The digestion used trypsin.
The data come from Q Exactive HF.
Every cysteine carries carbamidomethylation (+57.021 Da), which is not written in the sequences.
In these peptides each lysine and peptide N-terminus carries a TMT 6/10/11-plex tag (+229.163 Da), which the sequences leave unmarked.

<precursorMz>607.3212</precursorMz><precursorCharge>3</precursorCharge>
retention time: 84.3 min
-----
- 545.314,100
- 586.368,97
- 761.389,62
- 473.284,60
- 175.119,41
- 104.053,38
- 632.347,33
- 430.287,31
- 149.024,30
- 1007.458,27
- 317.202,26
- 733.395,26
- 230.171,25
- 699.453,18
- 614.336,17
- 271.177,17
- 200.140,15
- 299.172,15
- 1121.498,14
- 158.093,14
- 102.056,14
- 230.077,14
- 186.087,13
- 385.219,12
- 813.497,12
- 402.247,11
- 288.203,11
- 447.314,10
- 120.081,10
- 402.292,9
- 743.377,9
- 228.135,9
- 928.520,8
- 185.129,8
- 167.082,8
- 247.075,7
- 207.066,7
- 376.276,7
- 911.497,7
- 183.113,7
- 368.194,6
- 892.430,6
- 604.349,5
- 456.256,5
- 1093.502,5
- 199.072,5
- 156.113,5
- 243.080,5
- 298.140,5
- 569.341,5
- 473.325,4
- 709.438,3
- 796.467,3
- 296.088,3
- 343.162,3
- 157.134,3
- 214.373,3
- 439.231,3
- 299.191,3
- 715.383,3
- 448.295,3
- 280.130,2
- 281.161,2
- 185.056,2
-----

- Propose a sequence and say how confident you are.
  SLN[Deamidated]SEMDNILANLR (0.99)

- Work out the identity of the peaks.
  m/z 175.119: y1
m/z 288.203: y2
m/z 402.247: y3
m/z 473.284: y4
m/z 586.368: y5
m/z 699.453: y6
m/z 813.497: y7
m/z 928.520: y8
m/z 317.202: b1
m/z 430.287: b2
m/z 545.314: b3
m/z 632.347: b4
m/z 761.389: b5
m/z 892.430: b6
m/z 1007.458: b7
m/z 1121.498: b8
m/z 158.093: y1-NH3
m/z 271.177: y2-NH3
m/z 385.219: y3-NH3
m/z 456.256: y4-NH3
m/z 569.341: y5-NH3
m/z 796.467: y7-NH3
m/z 911.497: y8-NH3
m/z 614.336: b4-H2O
m/z 743.377: b5-H2O
m/z 402.292: a2
m/z 604.349: a4
m/z 733.395: a5
m/z 1093.502: a8
m/z 157.134: LA-CO internal
m/z 185.129: LA internal
m/z 186.087: AN internal
m/z 200.140: NI-CO internal
m/z 228.135: NI internal
m/z 230.077: DN internal
m/z 247.075: MD internal
m/z 299.172: LAN internal
m/z 343.162: DNI internal
m/z 102.056: E immonium
m/z 104.053: M immonium
m/z 230.171: cleaved tag

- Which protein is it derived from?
  Trifunctional enzyme subunit alpha, mitochondrial (Hadha, Q8BMS1), residues 647 to 660.

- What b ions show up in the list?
  b1, b2, b3, b4, b5, b6, b7 and b8.